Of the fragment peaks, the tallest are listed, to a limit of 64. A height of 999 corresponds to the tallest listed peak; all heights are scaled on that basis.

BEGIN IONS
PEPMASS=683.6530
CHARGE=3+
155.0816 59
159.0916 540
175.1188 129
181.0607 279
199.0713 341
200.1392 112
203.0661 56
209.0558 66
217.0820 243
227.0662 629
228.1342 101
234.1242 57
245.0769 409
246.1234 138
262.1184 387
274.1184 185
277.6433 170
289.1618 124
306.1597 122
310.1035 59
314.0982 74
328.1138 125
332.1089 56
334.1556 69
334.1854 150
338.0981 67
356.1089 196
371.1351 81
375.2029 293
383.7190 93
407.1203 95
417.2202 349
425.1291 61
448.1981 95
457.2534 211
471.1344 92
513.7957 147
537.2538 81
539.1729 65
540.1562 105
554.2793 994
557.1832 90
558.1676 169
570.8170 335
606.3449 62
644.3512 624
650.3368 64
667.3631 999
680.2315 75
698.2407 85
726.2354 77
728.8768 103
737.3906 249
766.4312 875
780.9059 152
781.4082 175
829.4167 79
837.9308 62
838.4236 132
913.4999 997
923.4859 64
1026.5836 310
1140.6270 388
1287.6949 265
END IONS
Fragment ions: 159.09: W immonium, 175.12: y1, 200.14: internal NL-CO, 203.07: internal N[+0.9840]S, 217.08: a2, 227.07: b2-H2O, 228.13: internal NL, 234.12: internal FN-CO, 245.08: b2, 246.12: internal SW-CO, 262.12: internal FN, 274.12: internal SW, 277.64: y4++, 289.16: y2, 306.16: internal WF-CO, 314.10: internal EN[+0.9840]S-H2O, 332.11: internal EN[+0.9840]S, 334.16: internal WF, 334.19: y5++, 356.11: b3-H2O, 375.20: y6-NH3++, 383.72: y6++, 417.22: y3, 448.20: internal WFN, 457.25: y7++, 471.13: b4-H2O, 513.80: y8++, 537.25: y4-NH3, 554.28: y4, 558.17: b5-H2O, 570.82: y9++, 644.35: y10++, 650.34: y5-NH3, 667.36: y5, 728.88: y11-NH3++, 737.39: y11++, 766.43: y6, 780.91: y12++, 781.41: y12++ isotope, 829.42: y13-H2O++, 838.42: y13++, 913.50: y7, 1026.58: y8, 1140.63: y9, 1287.69: y10
Suggested sequence: EDEN[+0.9840]SWFNLFVIHQNR
Estimated probability: 0.99
Mods: deamidation on N4 | Formula: C92H129N25O29 | Theoretical neutral mass: 2047.9388 Da | Precursor mass error: -0.8 ppm | Bond coverage: 14 of 15 | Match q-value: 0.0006 | Organism: Homo sapiens | Order not fixed by the main ion series: E1-D2

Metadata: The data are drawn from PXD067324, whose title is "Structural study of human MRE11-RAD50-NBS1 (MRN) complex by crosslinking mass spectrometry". The origin of the sample is Homo sapiens. Sample conditions: material: purified recombinant MRN complex with ATM and DNA; strain: Expi293F (expression host); treatment: BS3 crosslinking with 80 bp dsDNA, ATP and ATM; extract: in-gel trypsin digest. Digestion of the proteins employed trypsin. Spectrometer: Orbitrap Exploris 480. Processing: isotope clusters collapsed and converted to charge 1; other peaks left as measured.